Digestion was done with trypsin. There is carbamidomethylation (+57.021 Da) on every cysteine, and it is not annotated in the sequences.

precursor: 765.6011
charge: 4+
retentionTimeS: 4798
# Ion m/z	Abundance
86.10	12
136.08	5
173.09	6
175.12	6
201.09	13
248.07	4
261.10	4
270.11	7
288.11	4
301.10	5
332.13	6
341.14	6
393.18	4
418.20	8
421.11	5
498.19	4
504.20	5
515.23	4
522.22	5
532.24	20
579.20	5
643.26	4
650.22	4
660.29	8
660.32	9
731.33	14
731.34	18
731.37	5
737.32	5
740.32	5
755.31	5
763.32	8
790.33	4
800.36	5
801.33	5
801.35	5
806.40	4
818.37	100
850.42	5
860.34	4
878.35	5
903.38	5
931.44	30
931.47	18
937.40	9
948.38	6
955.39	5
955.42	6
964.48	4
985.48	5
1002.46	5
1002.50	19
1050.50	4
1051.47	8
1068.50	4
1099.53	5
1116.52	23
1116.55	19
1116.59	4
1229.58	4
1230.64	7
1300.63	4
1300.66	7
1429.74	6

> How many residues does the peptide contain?
28 residues long.

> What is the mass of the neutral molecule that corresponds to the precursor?
The neutral mass is 3058.375 Da, from (m/z − 1.00728) × 4.

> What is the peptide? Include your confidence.
AESAYAFNTLIASCMEALNALSAQNNER
Match probability: 99%

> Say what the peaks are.
136.08 [immonium Y]; 173.09 [a2]; 175.12 [y1]; 201.09 [b2]; 248.07 [SC internal]; 270.11 [b3-H2O]; 332.13 [MEA internal]; 341.14 [b4-H2O]; 393.18 [SAYA internal]; 418.20 [y3]; 504.20 [b5-H2O]; 522.22 [b5]; 532.24 [y4]; 660.32 [y5]; 731.34 [y6]; 740.32 [b7]; 800.36 [y7-H2O]; 801.35 [y7-NH3]; 818.37 [y7]; 931.47 [y8]; 937.40 [b9-H2O]; 955.42 [b9]; 985.48 [y9-NH3]; 1002.50 [y9]; 1050.50 [b10-H2O]; 1051.47 [b10-NH3]; 1068.50 [b10]; 1099.53 [y10-NH3]; 1116.55 [y10]; 1300.66 [y12]

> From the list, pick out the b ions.
b2, b5, b7, b9 and b10.

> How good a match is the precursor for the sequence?
theoretical_mz=765.6104; error=-12.1 ppm.

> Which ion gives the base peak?
The signal at m/z 818.37 is annotated y7: the last 7 residues (SAQNNER), charge 1+.